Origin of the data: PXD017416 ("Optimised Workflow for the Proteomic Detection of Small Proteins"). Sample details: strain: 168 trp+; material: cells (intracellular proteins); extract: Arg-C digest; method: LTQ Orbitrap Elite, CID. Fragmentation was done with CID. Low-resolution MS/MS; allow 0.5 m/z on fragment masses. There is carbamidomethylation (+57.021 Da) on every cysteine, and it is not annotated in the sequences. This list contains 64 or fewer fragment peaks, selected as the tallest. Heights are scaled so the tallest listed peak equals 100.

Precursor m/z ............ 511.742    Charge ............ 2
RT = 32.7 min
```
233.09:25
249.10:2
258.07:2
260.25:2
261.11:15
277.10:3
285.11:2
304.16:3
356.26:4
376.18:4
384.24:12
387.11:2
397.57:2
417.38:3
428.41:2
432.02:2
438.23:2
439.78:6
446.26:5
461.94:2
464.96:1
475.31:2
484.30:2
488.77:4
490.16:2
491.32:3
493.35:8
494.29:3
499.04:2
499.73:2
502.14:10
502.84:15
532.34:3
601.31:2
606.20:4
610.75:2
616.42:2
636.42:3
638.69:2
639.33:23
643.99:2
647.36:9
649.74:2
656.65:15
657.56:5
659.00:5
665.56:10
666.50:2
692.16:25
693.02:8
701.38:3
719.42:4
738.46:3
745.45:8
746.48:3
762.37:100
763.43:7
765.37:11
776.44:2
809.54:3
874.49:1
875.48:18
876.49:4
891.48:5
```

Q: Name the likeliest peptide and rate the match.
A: FLDDDIER
Chance of being right: 0.99

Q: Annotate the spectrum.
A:
y6 762.37
a2 233.09
y7 875.48
parent-H2O^2 502.84
b2 261.11
y5 647.36
y6 13C 763.43
b5 606.20
b6 719.42
b3 376.18
y7 13C 876.49
y3 417.38
y4 532.34
y2 304.16
b4 491.32
b6-H2O 701.38

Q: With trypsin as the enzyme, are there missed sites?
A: Zero missed sites.